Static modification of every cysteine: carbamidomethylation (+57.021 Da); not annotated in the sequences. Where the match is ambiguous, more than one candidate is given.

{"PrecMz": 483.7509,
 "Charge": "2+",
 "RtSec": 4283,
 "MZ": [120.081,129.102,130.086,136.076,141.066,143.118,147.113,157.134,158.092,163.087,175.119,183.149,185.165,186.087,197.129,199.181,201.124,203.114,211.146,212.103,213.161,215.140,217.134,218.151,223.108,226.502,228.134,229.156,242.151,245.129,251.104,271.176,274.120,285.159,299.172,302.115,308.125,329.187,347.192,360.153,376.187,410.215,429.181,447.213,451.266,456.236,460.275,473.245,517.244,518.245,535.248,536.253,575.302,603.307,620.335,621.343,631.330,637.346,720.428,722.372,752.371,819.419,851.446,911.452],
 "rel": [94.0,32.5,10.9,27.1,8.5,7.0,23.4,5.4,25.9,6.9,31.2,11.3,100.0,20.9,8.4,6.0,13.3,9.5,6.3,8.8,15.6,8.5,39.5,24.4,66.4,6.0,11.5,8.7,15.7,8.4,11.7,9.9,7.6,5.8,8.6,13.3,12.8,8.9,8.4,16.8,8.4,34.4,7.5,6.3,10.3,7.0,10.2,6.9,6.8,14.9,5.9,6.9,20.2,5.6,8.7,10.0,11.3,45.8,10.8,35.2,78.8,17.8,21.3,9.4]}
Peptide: FPFDIEAK [99%]
Calculated monoisotopic mass: 965.4858 Da | Precursor mass error: +1.5 ppm | Share of listed intensity explained: 35% | Bonds covered: 7 of 7 | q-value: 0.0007 | From protein: Protein disulfide-isomerase (PDI1, A0ABP0DMR9) | Location: 311-318 | Neutral mass: 965.487 Da | Residues the ladder does not order: none
Fragment matches: 147.11 -> y1, 218.15 -> y2, 347.19 -> y3, 460.28 -> y4, 575.30 -> y5, 722.37 -> y6, 819.42 -> y7, 410.22 -> y7++, 245.13 -> b2, 129.10 -> y1-H2O, 130.09 -> y1-NH3, 201.12 -> y2-NH3, 329.19 -> y3-H2O, 217.13 -> a2, 360.15 -> PFD internal, 376.19 -> FDI internal, 120.08 -> imm. F

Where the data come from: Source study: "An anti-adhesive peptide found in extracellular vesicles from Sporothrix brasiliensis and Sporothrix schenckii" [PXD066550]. The sample was taken from Sporothrix sp. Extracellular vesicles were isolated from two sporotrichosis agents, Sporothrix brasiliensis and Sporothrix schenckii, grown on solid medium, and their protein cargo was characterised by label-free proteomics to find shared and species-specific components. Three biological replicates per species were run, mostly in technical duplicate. Peptides were generated by digestion with trypsin. These are HCD spectra acquired on Orbitrap Exploris 480.